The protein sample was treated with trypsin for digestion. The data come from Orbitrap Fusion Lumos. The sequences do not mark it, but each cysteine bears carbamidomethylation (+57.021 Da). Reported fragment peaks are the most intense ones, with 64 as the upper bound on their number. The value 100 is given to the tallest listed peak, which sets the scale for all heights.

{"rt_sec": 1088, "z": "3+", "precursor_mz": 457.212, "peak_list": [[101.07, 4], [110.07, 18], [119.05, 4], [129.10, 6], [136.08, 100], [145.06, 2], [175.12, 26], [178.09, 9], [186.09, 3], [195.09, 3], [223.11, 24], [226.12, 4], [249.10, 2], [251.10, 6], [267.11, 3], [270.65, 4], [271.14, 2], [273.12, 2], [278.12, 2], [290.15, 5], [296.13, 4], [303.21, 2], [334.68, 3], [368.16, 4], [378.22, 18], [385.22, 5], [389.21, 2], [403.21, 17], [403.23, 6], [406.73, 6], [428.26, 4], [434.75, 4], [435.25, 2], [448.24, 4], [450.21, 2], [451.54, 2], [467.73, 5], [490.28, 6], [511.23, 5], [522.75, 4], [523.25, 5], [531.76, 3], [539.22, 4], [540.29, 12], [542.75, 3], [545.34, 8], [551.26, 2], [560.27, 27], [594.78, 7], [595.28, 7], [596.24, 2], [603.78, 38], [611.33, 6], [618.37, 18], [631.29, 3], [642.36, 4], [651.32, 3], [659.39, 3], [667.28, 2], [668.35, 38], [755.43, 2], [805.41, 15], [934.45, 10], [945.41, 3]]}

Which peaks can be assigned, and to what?
101.07 immonium Q
110.07 immonium H
136.08 immonium Y
145.06 internal-SG
175.12 y1+
186.09 internal-GQ
195.09 internal-HG
223.11 a2+
249.10 internal-EH-H2O
251.10 b2+
267.11 internal-EH
270.65 y4++
273.12 y2-NH3+
290.15 y2+
334.68 y6++
385.22 y3-H2O+
403.21 y7++
403.23 y3+
451.54 precursor-NH3+++
467.73 y8++
522.75 y9-H2O++
523.25 y9-NH3++
531.76 y9++
540.29 y4+
551.26 y10-H2O++
560.27 y10++
594.78 y11-H2O++
595.28 y11-H2O++ isotope
603.78 y11++
611.33 y5+
651.32 y6-NH3+
668.35 y6+
805.41 y7+
934.45 y8+

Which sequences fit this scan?
YSGQEHGAHLDR (very high, 99%)

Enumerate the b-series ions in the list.
b2.

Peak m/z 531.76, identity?
The identity of the m/z 531.76 peak is y9++: the last 9 residues (QEHGAHLDR), charge 2+.

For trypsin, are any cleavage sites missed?
Zero.

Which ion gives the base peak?
It is immonium Y at m/z 136.08: the immonium ion of tyrosine.